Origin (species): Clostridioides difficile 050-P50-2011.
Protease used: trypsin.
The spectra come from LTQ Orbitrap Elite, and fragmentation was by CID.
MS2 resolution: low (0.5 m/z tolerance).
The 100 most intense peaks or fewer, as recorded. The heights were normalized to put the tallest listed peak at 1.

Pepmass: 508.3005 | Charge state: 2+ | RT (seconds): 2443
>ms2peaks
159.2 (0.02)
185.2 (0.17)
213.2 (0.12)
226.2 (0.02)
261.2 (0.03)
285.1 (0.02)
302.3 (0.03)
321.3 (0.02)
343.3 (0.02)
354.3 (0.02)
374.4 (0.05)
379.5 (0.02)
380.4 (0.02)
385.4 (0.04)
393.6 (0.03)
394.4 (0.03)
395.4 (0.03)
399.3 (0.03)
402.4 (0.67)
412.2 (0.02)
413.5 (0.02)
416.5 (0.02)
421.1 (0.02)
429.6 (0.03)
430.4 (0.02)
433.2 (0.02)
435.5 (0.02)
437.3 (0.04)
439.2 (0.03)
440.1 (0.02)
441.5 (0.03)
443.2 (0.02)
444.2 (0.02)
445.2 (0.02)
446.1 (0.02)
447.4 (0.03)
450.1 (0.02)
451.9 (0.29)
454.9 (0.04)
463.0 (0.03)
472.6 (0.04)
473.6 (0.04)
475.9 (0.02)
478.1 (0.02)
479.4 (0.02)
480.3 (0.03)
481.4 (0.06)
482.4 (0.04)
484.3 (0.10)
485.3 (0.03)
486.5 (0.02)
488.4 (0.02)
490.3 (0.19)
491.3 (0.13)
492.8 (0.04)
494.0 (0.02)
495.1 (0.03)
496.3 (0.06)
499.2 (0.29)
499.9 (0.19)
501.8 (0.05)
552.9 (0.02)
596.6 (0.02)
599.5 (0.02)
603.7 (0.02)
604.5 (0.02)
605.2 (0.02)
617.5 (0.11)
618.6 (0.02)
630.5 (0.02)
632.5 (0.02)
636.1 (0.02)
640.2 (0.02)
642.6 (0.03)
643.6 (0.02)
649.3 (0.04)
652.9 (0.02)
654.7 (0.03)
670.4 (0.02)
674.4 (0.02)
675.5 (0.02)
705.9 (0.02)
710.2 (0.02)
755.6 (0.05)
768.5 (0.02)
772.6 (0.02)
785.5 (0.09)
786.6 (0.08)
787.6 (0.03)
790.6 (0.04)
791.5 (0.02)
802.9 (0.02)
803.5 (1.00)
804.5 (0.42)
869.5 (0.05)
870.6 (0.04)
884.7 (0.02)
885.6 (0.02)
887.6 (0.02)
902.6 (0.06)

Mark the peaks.
261.2 → y2+ +NK
374.4 → y3+ +L
617.5 → y5+ +DK
803.5 → y6+ +W
402.4 → y6++
902.6 → y7+ +V
451.9 → y7++
213.2 → b2+ +IV
399.3 → b3+ +W
642.6 → b5+ +DK
755.6 → b6+ +L
869.5 → b7+ +N
785.5 → y6-H2O+
496.3 → b4-H2O+
185.2 → a2+
499.2 → precursor-H2O++
159.2 → imm W
618.6 → y5+ M+1
804.5 → y6+ M+1

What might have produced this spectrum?
1. IVWDKLNK [almost certain, 99%]

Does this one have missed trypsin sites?
It contains 1, located after K5.